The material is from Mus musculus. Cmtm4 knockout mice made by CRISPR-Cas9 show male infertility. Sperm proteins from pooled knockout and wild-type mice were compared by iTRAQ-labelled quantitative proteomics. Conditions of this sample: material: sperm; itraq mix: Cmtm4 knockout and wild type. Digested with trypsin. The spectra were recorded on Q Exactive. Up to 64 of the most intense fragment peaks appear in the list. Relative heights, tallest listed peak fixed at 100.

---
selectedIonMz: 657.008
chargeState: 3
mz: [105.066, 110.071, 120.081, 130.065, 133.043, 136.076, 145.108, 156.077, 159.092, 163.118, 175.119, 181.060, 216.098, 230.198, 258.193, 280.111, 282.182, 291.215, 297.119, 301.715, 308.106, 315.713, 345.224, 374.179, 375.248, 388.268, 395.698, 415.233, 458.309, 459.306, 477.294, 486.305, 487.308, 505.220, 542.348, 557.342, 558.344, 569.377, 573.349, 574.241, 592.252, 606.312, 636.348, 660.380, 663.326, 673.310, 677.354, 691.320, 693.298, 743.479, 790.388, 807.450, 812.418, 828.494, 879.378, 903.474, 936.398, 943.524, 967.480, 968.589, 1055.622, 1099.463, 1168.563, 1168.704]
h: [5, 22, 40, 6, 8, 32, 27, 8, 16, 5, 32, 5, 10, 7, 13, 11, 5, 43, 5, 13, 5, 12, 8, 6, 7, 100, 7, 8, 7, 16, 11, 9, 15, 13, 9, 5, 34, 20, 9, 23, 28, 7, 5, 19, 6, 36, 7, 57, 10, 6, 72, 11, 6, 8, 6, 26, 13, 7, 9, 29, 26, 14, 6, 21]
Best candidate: (itraq4)-DNMSVVLVC(cam)FSNAPK(itraq4) (high)
Formula: C80[13C]6H141N21[15N]2O25S2; Monoisotopic mass: 1968.0052 Da; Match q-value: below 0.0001; From protein: Protein phosphatase 1B (Ppm1b, P36993); Neutral mass: 1968.002 Da
Ion assignments:
* 120.08 = imm F
* 133.04 = imm C(cam)
* 145.11 = intact tag
* 280.11 = int(C(cam)F-28)
* 291.22 = y1
* 308.11 = int(C(cam)F)
* 374.18 = b2
* 388.27 = y2
* 459.31 = y3
* 505.22 = b3
* 573.35 = y4
* 574.24 = b4-18
* 592.25 = b4
* 660.38 = y5
* 663.33 = a5
* 673.31 = b5-18
* 691.32 = b5
* 790.39 = b6
* 807.45 = y6
* 903.47 = b7
* 967.48 = y7